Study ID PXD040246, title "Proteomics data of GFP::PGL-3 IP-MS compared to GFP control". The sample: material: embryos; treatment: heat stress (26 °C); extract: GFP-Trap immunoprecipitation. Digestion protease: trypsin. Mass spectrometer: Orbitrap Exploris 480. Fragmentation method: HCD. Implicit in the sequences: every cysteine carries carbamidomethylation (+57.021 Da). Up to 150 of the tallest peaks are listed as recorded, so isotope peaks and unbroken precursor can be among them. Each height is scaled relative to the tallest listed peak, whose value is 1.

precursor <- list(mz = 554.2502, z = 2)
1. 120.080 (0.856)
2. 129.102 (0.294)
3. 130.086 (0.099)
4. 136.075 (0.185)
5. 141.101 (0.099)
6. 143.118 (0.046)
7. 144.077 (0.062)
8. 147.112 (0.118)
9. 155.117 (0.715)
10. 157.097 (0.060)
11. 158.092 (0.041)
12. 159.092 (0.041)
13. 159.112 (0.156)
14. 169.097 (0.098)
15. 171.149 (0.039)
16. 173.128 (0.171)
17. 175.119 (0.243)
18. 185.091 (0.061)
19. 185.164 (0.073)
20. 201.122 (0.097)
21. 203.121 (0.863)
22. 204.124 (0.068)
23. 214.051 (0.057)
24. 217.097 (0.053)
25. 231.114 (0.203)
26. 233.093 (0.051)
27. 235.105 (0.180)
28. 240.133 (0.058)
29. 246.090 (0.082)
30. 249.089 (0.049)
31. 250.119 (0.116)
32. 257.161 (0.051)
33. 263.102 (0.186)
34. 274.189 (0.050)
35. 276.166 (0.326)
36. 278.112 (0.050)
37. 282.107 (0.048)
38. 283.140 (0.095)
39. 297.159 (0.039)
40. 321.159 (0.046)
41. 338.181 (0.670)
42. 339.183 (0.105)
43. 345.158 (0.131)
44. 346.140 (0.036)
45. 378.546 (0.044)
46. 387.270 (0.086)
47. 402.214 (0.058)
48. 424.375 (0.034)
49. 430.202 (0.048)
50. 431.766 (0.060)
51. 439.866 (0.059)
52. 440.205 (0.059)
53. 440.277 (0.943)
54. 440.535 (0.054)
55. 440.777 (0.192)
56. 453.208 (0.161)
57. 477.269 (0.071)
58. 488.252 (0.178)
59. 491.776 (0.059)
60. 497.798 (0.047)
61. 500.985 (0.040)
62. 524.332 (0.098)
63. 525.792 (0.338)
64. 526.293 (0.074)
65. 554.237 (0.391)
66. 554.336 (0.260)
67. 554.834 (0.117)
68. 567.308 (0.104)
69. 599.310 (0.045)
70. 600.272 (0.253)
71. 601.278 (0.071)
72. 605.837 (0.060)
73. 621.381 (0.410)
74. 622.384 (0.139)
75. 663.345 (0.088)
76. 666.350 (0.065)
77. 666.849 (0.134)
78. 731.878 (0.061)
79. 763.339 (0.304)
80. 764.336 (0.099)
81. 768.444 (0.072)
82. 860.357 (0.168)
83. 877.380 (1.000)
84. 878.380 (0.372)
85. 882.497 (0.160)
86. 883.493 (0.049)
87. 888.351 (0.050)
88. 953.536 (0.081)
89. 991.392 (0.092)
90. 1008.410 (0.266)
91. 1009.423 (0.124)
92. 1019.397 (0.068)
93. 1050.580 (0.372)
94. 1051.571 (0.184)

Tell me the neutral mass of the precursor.
Mass (neutral) 1106.486 Da, computed as (m/z − 1.00728) × 2.

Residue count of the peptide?
Residues: 8.

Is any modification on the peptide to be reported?
No modifications to list.

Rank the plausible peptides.
- VMNYFDYR (very strong, 99%)

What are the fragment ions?
120.080 is F immonium, 136.075 is Y immonium, 158.092 is y1-NH3, 175.119 is y1, 203.121 is a2, 204.124 is a2 13C, 231.114 is b2, 235.105 is internal FD-CO, 246.090 is internal MN, 250.119 is internal NY-CO, 263.102 is internal FD, 278.112 is internal NY, 321.159 is y2-NH3, 338.181 is y2, 339.183 is y2 13C, 345.158 is b3, 453.208 is y3, 600.272 is y4, 601.278 is y4 13C, 763.339 is y5, 764.336 is y5 13C, 860.357 is y6-NH3, 877.380 is y6, 878.380 is y6 13C, 991.392 is y7-NH3, 1008.410 is y7

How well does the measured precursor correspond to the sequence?
m/z (calc) = 554.2500; error = +0.3 ppm.